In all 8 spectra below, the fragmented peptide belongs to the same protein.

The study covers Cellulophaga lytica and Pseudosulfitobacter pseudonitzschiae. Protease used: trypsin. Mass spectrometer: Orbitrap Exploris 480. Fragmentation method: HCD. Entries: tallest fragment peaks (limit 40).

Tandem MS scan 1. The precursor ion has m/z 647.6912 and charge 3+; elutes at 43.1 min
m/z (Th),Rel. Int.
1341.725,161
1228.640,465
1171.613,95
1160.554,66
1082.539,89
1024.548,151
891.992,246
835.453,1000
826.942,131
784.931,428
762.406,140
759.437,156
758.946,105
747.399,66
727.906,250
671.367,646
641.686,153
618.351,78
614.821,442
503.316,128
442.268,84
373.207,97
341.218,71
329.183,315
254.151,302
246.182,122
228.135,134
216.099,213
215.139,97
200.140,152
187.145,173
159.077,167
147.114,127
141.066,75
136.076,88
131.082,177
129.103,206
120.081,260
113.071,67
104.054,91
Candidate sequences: {"GTITNLLGFMFKDEKVK": "99%"}
Explained peaks: 147.11 -> y1, 246.18 -> y2, 503.32 -> y4, 618.35 -> y5, 1024.55 -> y8, 1171.61 -> y9, 1228.64 -> y10, 614.82 -> y10++, 1341.73 -> y11, 671.37 -> y11++, 727.91 -> y12++, 784.93 -> y13++, 835.45 -> y14++, 891.99 -> y15++, 159.08 -> b2, 373.21 -> b4, 129.10 -> y1-H2O, 826.94 -> y14-NH3++, 141.07 -> b2-H2O, 254.15 -> b3-H2O, 131.08 -> a2, 641.69 -> p-H2O+++, 187.15 -> int. TI-CO, 200.14 -> int. NL-CO, 215.14 -> int. TI, 216.10 -> int. TN, 228.14 -> int. NL, 329.18 -> int. ITN, 341.22 -> int. NLL, 442.27 -> int. ITNL, 104.05 -> M immonium, 120.08 -> F immonium

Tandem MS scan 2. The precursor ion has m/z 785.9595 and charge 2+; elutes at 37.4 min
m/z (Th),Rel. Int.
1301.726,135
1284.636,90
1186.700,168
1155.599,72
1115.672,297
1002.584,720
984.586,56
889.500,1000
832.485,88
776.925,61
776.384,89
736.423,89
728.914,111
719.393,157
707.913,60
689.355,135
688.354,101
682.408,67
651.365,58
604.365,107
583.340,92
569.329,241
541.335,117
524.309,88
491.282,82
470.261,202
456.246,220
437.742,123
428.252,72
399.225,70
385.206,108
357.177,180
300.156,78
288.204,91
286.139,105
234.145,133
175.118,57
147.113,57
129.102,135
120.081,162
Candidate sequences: {"VGLDALIGIDLKESK": "99%"}
Explained peaks: 147.11 -> y1, 234.15 -> y2, 491.28 -> y4, 604.37 -> y5, 719.39 -> y6, 832.49 -> y7, 889.50 -> y8, 1002.58 -> y9, 1115.67 -> y10, 1186.70 -> y11, 1301.73 -> y12, 651.37 -> y12++, 707.91 -> y13++, 736.42 -> y14++, 385.21 -> b4, 456.25 -> b5, 569.33 -> b6, 682.41 -> b7, 984.59 -> y9-H2O, 129.10 -> a2, 428.25 -> a5, 541.34 -> a6, 286.14 -> int. GLD, 300.16 -> int. LDA, 357.18 -> int. GLDA, 399.23 -> int. IGID

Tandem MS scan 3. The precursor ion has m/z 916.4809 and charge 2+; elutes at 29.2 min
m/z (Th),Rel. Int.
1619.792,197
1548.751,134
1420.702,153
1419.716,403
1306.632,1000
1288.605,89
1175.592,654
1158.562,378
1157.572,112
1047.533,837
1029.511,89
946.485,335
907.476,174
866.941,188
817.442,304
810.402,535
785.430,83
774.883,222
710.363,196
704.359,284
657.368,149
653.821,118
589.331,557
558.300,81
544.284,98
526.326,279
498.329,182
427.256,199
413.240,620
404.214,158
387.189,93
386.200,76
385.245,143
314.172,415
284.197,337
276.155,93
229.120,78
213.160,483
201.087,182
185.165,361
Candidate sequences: {"VLAELMQTELDGKQEK": "99%"}
Explained peaks: 276.16 -> y2, 404.21 -> y3, 589.33 -> y5, 704.36 -> y6, 817.44 -> y7, 946.49 -> y8, 1047.53 -> y9, 1175.59 -> y10, 1306.63 -> y11, 653.82 -> y11++, 1419.72 -> y12, 710.36 -> y12++, 1548.75 -> y13, 774.88 -> y13++, 1619.79 -> y14, 810.40 -> y14++, 866.94 -> y15++, 213.16 -> b2, 284.20 -> b3, 413.24 -> b4, 526.33 -> b5, 657.37 -> b6, 785.43 -> b7, 386.20 -> y3-H2O, 387.19 -> y3-NH3, 1157.57 -> y10-H2O, 1158.56 -> y10-NH3, 185.17 -> a2, 385.25 -> a4, 498.33 -> a5, 907.48 -> p-H2O++, 201.09 -> int. AE, 229.12 -> int. LD, 314.17 -> int. LAE, 427.26 -> int. LAEL

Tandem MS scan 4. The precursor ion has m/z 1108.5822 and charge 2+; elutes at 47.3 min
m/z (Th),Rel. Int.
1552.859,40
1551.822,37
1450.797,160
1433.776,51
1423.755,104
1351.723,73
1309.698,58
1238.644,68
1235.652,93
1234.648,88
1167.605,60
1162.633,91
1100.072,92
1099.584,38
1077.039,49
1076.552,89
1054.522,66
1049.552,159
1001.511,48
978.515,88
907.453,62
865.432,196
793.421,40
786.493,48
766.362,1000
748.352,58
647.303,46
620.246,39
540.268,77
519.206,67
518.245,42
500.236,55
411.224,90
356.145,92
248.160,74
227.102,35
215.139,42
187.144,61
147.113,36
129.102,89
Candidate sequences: {"TLSSEFKNFLALVPEEYTK": "99%"}
Explained peaks: 147.11 -> y1, 248.16 -> y2, 411.22 -> y3, 540.27 -> y4, 766.36 -> y6, 865.43 -> y7, 978.52 -> y8, 1049.55 -> y9, 1162.63 -> y10, 1309.70 -> y11, 1423.76 -> y12, 1001.51 -> y17++, 215.14 -> b2, 518.25 -> b5, 907.45 -> b8, 1054.52 -> b9, 1167.61 -> b10, 1238.64 -> b11, 1351.72 -> b12, 1450.80 -> b13, 129.10 -> y1-H2O, 748.35 -> y6-H2O, 500.24 -> b5-H2O, 647.30 -> b6-H2O, 1433.78 -> b13-NH3, 187.14 -> a2, 1100.07 -> p-NH3++, 227.10 -> int. PE, 356.15 -> int. PEE, 519.21 -> int. PEEY

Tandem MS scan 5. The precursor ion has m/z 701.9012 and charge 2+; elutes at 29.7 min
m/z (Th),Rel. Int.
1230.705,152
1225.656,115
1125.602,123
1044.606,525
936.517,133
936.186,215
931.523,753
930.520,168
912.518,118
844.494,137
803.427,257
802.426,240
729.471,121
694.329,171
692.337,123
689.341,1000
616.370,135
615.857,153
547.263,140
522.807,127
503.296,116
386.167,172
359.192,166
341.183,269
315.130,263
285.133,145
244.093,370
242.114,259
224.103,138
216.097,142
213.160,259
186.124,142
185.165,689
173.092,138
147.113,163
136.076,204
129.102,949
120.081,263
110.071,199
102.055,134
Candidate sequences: {"ATSVISDLLNKNK": "99%"}
Explained peaks: 147.11 -> y1, 503.30 -> y4, 729.47 -> y6, 844.49 -> y7, 931.52 -> y8, 1044.61 -> y9, 522.81 -> y9++, 1230.71 -> y11, 615.86 -> y11++, 173.09 -> b2, 359.19 -> b4, 129.10 -> y1-H2O, 242.11 -> b3-H2O, 341.18 -> b4-H2O

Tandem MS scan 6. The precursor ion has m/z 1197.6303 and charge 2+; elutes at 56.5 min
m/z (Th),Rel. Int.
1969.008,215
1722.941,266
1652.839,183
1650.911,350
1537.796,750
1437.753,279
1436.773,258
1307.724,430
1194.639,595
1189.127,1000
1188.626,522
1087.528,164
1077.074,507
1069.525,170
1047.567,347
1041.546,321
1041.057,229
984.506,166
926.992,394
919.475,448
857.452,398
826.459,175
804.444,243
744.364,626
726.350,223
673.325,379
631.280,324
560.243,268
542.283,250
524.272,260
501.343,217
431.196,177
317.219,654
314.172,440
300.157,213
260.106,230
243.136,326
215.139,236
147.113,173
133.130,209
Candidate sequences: {"EIALDMAITELFKDSSEAIGIK": "99%"}
Explained peaks: 147.11 -> y1, 317.22 -> y3, 501.34 -> y5, 804.44 -> y8, 919.48 -> y9, 1047.57 -> y10, 1194.64 -> y11, 1307.72 -> y12, 1436.77 -> y13, 1537.80 -> y14, 1650.91 -> y15, 926.99 -> y17++, 984.51 -> y18++, 1041.06 -> y19++, 243.14 -> b2, 314.17 -> b3, 542.28 -> b5, 673.33 -> b6, 744.36 -> b7, 857.45 -> b8, 1087.53 -> b10, 524.27 -> b5-H2O, 726.35 -> b7-H2O, 1069.53 -> b10-H2O, 215.14 -> a2, 1188.63 -> p-H2O++, 1189.13 -> p-NH3++, 300.16 -> int. ALD, 431.20 -> int. ALDM

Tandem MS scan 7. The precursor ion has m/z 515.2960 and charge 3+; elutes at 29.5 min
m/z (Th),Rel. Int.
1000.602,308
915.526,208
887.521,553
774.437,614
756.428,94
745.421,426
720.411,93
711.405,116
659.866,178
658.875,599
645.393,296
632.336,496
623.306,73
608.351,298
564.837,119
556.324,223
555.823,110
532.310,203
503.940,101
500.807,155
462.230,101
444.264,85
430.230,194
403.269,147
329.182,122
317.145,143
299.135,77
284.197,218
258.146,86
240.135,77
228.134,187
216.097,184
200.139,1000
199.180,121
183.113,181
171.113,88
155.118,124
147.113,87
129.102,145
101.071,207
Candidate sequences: {"NLTSQLIEIEKQK": "99%"}
Explained peaks: 147.11 -> y1, 403.27 -> y3, 532.31 -> y4, 645.39 -> y5, 774.44 -> y6, 887.52 -> y7, 444.26 -> y7++, 1000.60 -> y8, 500.81 -> y8++, 564.84 -> y9++, 608.35 -> y10++, 658.88 -> y11++, 228.13 -> b2, 329.18 -> b3, 129.10 -> y1-H2O, 258.15 -> y2-NH3, 756.43 -> y6-H2O, 556.32 -> y9-NH3++, 200.14 -> a2, 216.10 -> int. SQ, 299.14 -> int. TSQ-H2O, 317.15 -> int. TSQ, 430.23 -> int. LTSQ, 101.07 -> Q immonium
Apparently also in the isolation window: IGILGLNGSGK [z=2] - 171.11 -> b2, 284.20 -> b3, 462.23 -> y5, 632.34 -> y7, 745.42 -> y8, 915.53 -> y10

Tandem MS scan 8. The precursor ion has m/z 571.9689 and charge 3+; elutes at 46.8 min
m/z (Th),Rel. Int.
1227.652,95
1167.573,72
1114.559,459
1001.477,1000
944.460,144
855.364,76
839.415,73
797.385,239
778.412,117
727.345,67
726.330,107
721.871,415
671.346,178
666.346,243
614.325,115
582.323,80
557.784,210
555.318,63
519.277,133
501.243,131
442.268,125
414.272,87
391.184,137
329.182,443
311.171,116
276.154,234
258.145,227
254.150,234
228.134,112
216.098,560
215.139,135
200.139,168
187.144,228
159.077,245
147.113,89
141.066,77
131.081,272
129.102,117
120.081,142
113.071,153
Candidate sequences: {"GTITNLLGFMFKDEK": "99%"}
Explained peaks: 147.11 -> y1, 276.15 -> y2, 391.18 -> y3, 519.28 -> y4, 666.35 -> y5, 797.39 -> y6, 944.46 -> y7, 1001.48 -> y8, 501.24 -> y8++, 1114.56 -> y9, 557.78 -> y9++, 1227.65 -> y10, 614.33 -> y10++, 671.35 -> y11++, 721.87 -> y12++, 778.41 -> y13++, 159.08 -> b2, 129.10 -> y1-H2O, 258.15 -> y2-H2O, 141.07 -> b2-H2O, 254.15 -> b3-H2O, 582.32 -> b6-H2O, 131.08 -> a2, 187.14 -> int. TI-CO, 200.14 -> int. NL-CO, 215.14 -> int. TI, 216.10 -> int. TN, 228.13 -> int. NL, 311.17 -> int. ITN-H2O, 329.18 -> int. ITN, 442.27 -> int. ITNL, 120.08 -> F immonium

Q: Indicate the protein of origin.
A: Putative outer membrane protein (Celly_1932, F0RD54, Cellulophaga lytica).

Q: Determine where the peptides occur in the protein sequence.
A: EIALDMAITELFKDSSEAIGIK (88-109), VGLDALIGIDLKESK (220-234), TLSSEFKNFLALVPEEYTK (270-288), GTITNLLGFMFKDEK (491-505), GTITNLLGFMFKDEKVK (491-507), VLAELMQTELDGKQEK (675-690), NLTSQLIEIEKQK (808-820), ATSVISDLLNKNK (829-841).

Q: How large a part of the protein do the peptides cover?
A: The sequence coverage is 115 of 912 residues, equal to 13%.